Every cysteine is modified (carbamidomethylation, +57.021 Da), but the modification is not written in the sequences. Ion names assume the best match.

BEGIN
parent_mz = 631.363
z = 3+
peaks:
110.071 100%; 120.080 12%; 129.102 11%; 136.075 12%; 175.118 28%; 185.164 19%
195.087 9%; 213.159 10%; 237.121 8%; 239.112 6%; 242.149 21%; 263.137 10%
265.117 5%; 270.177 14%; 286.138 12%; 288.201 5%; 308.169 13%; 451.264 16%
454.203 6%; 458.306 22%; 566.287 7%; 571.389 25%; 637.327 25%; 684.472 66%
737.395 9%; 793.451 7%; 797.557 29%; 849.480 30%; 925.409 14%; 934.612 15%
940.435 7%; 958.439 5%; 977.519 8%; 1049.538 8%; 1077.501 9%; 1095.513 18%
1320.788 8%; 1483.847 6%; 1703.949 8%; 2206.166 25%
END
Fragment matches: 175.118 is y1 +R, 288.201 is y2 +I, 458.306 is y4 +GL, 571.389 is y5 +L, 684.472 is y6 +L, 797.557 is y7 +I, 934.612 is y8 +H, 1320.788 is y12, 1483.847 is y13 +Y, 308.169 is b3 +LGH, 1095.513 is b10, 1703.949 is y15-H2O, 1077.501 is b10-H2O, 737.395 is b14-H2O^2, 195.087 is GH internal, 237.121 is TY-CO internal, 239.112 is HT internal, 263.137 is YV internal, 265.117 is TY internal, 110.071 is immonium H, 136.075 is immonium Y
Rank 1: LGHTYVGTEHILLGLIR, probability 99%
Calculated monoisotopic mass: 1891.0680 Da | Matched intensity: 61% | Backbone bonds with an ion: 10 of 16 | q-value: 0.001 | Residues whose order the peaks leave open: L1-H3, V6-E9, G14-L15

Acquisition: Enzyme used for proteolysis: trypsin. The peptides were measured on Q Exactive. Where isotope peaks gave a fragment's charge, it was converted to its singly charged m/z.